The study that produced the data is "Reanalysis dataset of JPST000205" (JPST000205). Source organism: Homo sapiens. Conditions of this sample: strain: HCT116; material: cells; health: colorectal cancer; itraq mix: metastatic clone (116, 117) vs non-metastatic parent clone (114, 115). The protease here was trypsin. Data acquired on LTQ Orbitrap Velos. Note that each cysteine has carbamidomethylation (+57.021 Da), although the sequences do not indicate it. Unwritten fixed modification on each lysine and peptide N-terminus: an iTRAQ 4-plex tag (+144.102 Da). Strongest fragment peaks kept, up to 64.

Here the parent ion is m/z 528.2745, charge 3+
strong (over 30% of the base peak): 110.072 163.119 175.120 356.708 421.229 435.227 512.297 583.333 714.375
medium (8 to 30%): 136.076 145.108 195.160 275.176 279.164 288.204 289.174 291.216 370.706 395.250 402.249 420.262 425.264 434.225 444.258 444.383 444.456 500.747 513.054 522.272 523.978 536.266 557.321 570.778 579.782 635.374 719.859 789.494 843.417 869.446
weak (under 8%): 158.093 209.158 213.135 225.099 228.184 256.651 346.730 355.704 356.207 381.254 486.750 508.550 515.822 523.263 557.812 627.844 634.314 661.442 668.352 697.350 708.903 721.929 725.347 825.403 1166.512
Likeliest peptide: KCYEMASHLR - almost certain
Modifications: only the fixed ones; Chemical formula: C62[13C]6H111N19[15N]2O18S2; Mass error: +1.1 ppm; Neutral mass: 1581.802 Da
Matched peaks: 175.120 (y1); 288.204 (y2); 425.264 (y3); 213.135 (y3^2+); 512.297 (y4); 256.651 (y4^2+); 583.333 (y5); 714.375 (y6); 843.417 (y7); 1166.512 (y9); 209.158 (b1^2+); 289.174 (b2^2+); 370.706 (b3^2+); 869.446 (b4); 435.227 (b4^2+); 500.747 (b5^2+); 536.266 (b6^2+); 579.782 (b7^2+); 158.093 (y1-17); 697.350 (y6-17); 825.403 (y7-18); 570.778 (b7-18^2+); 522.272 (parent-18^3+); 225.099 (internal SH); 110.072 (imm H); 136.076 (imm Y); 145.108 (tag ion)